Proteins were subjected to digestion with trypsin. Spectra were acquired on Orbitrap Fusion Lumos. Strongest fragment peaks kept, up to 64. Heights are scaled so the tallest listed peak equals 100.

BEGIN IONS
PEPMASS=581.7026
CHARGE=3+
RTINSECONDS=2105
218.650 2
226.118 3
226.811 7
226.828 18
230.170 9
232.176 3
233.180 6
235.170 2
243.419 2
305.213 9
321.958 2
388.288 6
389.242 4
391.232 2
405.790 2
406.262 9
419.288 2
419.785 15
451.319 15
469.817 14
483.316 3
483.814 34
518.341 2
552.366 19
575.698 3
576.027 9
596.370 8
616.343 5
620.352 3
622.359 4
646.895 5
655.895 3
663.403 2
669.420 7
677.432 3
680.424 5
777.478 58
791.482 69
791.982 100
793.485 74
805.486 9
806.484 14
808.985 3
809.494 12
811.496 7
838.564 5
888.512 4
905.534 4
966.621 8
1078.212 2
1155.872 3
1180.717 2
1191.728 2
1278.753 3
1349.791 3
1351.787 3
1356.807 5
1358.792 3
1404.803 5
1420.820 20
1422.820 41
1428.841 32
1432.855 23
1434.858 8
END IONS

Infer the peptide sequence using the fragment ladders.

Precursor neutral mass is 1742.086 Da (m/z 581.7026, charge state 3+).

We read the y series from the C-terminus, starting from water plus a proton (19.018):
y1 451.319: +432.301 = K(+304.21)
y2 552.366: +101.047 = T
y3 680.424: +128.058 = Q
y4 777.478: +97.054 = P
y5 905.534: +128.056 = Q
From the final y ion to the whole peptide (MH+): 837.56 = tentatively K(+304.21) + T, after taking off the terminal +304.21, order unknown

b series, read from the N-terminus, beginning at a proton (1.007):
b1 406.262: +405.255 = T with the terminal +304.21
b2 838.564: +432.302 = K(+304.21)
b3 966.621: +128.057 = Q
b5 1191.728: +225.107 = tentatively P + Q, order unknown
Whole peptide (MH+, less water) minus the last b ion: 533.35 = tentatively K(+304.21) + T, order unknown

For the matched peptide, [TMTpro]-TK[TMTpro]QPQTK[TMTpro], the calculated mass is 1742.087 Da.

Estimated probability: 99%
Fragment assignments: tag ion (305.213); y4++ (389.242); b1+ (406.262); b2++ (419.785); y1+ (451.319); b3++ (483.814); y2+ (552.366); p-H2O+++ (575.698); p-NH3+++ (576.027); b5++ (596.370); b6++ (646.895); y3-NH3+ (663.403); y6++ (669.420); y3+ (680.424); y4+ (777.478); b2+ (838.564); y5-NH3+ (888.512); y5+ (905.534); b3+ (966.621); b5+ (1191.728)